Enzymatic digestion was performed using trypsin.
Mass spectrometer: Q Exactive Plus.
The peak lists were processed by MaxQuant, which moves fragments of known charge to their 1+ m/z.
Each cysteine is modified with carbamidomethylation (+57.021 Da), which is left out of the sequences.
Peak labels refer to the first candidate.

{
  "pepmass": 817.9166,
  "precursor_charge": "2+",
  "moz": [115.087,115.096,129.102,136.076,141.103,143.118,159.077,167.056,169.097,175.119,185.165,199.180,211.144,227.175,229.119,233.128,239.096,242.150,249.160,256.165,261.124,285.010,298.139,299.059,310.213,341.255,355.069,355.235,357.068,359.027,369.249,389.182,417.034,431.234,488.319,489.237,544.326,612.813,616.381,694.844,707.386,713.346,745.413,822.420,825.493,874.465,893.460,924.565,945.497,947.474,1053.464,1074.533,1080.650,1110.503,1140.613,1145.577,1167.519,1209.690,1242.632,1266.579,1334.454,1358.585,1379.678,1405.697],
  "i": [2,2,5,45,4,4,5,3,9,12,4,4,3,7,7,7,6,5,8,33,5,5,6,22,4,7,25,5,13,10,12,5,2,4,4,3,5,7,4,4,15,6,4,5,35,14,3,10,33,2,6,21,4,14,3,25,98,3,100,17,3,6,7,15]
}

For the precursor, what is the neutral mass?
Take the m/z, subtract 1.00728, multiply what remains by 2, and you get 1633.819 Da.

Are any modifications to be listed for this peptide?
The answer is no.

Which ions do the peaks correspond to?
| m/z | ion |
|---|---|
| 175.119 | y_1 +R |
| 431.234 | y_3 +QQ |
| 544.326 | y_4 +I |
| 707.386 | y_5 +Y |
| 822.420 | y_6 +D |
| 893.460 | y_7 +A |
| 1053.464 | y_8 +C |
| 1110.503 | y_9 +G |
| 1167.519 | y_10 +G |
| 1266.579 | y_11 +V |
| 1379.678 | y_12 +L |
| 256.165 | b_3 +AAL |
| 369.249 | b_4 +L |
| 115.087 | a_2 |
| 341.255 | a_4 |
| 136.076 | immonium Y |

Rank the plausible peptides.
AALLVGGCADYIQQR - firm

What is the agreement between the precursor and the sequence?
By calculation the m/z is 817.9196, which means an error of -3.7 ppm.